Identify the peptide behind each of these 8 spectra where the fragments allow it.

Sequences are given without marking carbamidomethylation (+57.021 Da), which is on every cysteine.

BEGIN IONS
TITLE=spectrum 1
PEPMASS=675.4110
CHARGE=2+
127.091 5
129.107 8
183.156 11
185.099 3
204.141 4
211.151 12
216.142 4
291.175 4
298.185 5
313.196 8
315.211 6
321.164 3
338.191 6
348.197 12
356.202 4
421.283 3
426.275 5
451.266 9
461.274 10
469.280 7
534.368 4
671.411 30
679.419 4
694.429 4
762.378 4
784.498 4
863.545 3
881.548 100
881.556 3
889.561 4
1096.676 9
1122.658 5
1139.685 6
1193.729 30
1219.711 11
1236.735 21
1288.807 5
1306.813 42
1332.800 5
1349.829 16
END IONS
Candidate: LPSK(+43.01)PLPIIGSGK 90%
Neutral mass: 1348.807 Da
Order not shown by the fragments: S3-K4, P7-I8, I9-K13
Ions assigned:
421.283: PLPI internal
451.266: b4-H2O
461.274: y5
469.280: b4
534.368: PLPII internal
671.411: y7
679.419: b6
784.498: y8
863.545: y9-H2O
881.548: y9
889.561: b8
1122.658: y11-NH3
1139.685: y11
1219.711: y12-NH3
1236.735: y12
1349.829: prec

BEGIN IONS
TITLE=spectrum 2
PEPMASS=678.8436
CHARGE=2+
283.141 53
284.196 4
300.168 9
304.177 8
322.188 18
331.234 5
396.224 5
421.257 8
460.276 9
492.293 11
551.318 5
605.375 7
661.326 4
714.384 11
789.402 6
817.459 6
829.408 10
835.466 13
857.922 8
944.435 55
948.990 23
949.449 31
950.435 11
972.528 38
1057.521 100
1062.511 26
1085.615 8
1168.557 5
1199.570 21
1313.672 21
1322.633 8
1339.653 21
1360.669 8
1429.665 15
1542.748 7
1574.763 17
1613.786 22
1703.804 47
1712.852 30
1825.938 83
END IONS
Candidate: K(+43.01)QIDDYGSFIK 90%
Neutral mass: 1355.673 Da
Order not shown by the fragments: K1-Q2, G7-S8, F9-K11
Ions assigned:
283.141: b2-NH3
300.168: b2
396.224: b3-NH3
551.318: y5
714.384: y6
829.408: y7
944.435: y8
950.435: b8
1057.521: y9
1168.557: y10-NH3

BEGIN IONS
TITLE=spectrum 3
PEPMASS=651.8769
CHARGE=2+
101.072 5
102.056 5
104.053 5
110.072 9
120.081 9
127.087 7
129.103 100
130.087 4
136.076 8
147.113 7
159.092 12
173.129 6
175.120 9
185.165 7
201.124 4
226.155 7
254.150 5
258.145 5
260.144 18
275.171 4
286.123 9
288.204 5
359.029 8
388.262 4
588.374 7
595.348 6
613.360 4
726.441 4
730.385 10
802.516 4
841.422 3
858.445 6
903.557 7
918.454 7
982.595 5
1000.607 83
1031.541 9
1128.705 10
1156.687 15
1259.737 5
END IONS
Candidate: (+43.01)-MKPTTISLLQK 65%; else MK(+43.01)PTTISLLQK 25%
Neutral mass: 1301.739 Da
Ions assigned (first sequence):
101.072: immonium Q
104.053: immonium M
129.103: y1-H2O
130.087: y1-NH3
147.113: y1
258.145: y2-NH3
275.171: y2
286.123: b2-NH3
388.262: y3
588.374: y5
613.360: PTTISL internal
802.516: y7
903.557: y8
982.595: y9-H2O
1000.607: y9
1128.705: y10

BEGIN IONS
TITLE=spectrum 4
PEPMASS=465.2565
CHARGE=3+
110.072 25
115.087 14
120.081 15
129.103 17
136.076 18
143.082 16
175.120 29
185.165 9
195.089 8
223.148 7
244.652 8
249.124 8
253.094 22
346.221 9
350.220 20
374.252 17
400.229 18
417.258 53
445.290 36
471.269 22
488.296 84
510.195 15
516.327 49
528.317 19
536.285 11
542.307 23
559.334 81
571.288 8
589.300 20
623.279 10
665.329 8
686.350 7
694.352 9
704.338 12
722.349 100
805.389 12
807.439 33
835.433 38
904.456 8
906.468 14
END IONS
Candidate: LVHGEEGLAAAK(+43.01)R 90%
Neutral mass: 1392.748 Da
Order not shown by the fragments: L1-H3, G4-E5
Ions assigned:
110.072: immonium H
115.087: AA-CO internal
143.082: AA internal
175.120: y1
185.165: a2
195.089: HG internal
244.652: y4 2+
346.221: y2
350.220: b3
400.229: y3-NH3
417.258: y3
471.269: y4-NH3
488.296: y4
536.285: b5
542.307: y5-NH3
559.334: y5
665.329: b6
694.352: a7
704.338: b7-H2O
722.349: b7
807.439: a8
835.433: b8
906.468: b9

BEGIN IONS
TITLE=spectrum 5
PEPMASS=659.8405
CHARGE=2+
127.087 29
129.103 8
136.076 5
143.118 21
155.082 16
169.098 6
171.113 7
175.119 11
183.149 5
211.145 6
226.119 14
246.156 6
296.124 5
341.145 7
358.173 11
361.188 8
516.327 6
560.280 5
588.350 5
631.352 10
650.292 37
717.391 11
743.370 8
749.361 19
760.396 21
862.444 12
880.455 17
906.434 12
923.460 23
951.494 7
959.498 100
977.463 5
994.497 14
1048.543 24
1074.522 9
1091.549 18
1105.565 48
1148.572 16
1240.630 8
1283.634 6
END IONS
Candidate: GIGPAYEDK(+43.01)VAR 90%
Neutral mass: 1317.666 Da
Order not shown by the fragments: G1-I2, K9-V10
Ions assigned:
136.076: immonium Y
143.118: a2
171.113: b2
175.119: y1
226.119: GPA internal
246.156: y2
516.327: y4
631.352: y5
743.370: y6-NH3
760.396: y6
906.434: y7-NH3
923.460: y7
977.463: y8-NH3
994.497: y8
1074.522: y9-NH3
1091.549: y9
1148.572: y10

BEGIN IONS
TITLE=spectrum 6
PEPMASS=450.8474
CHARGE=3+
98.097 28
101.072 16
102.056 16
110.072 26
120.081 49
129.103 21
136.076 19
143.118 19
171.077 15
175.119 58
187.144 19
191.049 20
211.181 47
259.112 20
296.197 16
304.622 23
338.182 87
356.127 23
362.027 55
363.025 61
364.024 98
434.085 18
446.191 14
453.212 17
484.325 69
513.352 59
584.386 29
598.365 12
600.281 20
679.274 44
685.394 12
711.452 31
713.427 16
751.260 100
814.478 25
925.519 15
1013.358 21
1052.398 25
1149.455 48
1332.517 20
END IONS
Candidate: SNPLGEDFDYR and a calcium ion in place of two protons (+37.947 Da), position not fixed by the fragments 90%
Neutral mass: 1349.520 Da
Ions assigned:
120.081: immonium F
136.076: immonium Y
175.119: y1
338.182: y2
453.212: y3
600.281: y4
751.260: b7
1013.358: b9
1052.398: y8
1149.455: y9

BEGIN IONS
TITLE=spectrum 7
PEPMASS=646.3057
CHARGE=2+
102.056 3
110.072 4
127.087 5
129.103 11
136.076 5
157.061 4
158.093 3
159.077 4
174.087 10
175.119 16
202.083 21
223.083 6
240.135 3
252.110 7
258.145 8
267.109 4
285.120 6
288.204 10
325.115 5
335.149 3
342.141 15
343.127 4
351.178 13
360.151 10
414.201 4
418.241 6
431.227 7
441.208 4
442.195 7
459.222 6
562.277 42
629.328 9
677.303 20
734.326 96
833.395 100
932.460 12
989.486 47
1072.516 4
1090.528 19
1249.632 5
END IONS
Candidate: NSTGVVGN(+0.98)NICR 95%
Neutral mass: 1290.597 Da
Order not shown by the fragments: N1-S2, N9-I10
Ions assigned:
158.093: y1-NH3
159.077: TG internal
174.087: a2
175.119: y1
202.083: b2
240.135: TGV-H2O internal
258.145: TGV internal
285.120: b3-H2O
335.149: y2
342.141: b4-H2O
343.127: b4-NH3
360.151: b4
431.227: a5
441.208: b5-H2O
442.195: b5-NH3
459.222: b5
562.277: y4
677.303: y5
734.326: y6
833.395: y7
932.460: y8
989.486: y9
1072.516: y10-H2O
1090.528: y10

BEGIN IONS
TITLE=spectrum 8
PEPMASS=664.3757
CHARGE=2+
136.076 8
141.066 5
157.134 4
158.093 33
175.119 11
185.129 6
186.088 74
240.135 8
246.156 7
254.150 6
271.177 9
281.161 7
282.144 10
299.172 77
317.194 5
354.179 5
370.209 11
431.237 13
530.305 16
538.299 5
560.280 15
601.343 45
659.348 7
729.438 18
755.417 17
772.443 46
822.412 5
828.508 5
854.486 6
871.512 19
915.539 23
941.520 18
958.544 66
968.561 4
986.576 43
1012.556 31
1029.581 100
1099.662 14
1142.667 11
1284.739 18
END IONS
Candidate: NAIASVK(+43.01)AVNAAR 90%
Neutral mass: 1326.737 Da
Order not shown by the fragments: N1-A2
Ions assigned:
157.134: AI-CO internal
158.093: a2
175.119: y1
185.129: AI internal
186.088: b2
246.156: y2
271.177: a3
281.161: b3-H2O
282.144: b3-NH3
299.172: b3
317.194: y3
370.209: b4
431.237: y4
530.305: y5
538.299: b6-H2O
601.343: y6
755.417: y7-NH3
772.443: y7
854.486: y8-NH3
871.512: y8
941.520: y9-NH3
958.544: y9
1012.556: y10-NH3
1029.581: y10
1142.667: y11

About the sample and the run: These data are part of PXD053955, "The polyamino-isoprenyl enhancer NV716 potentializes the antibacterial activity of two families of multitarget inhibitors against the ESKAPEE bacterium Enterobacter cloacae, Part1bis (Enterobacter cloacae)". Source species: Enterobacter cloacae. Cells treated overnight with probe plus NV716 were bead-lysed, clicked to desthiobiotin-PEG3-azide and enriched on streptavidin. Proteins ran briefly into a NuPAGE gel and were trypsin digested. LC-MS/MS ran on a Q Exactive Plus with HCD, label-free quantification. The digestion used trypsin. Analysis was carried out on Q Exactive Plus. Charge deconvolution was applied to those fragments whose charge was readable.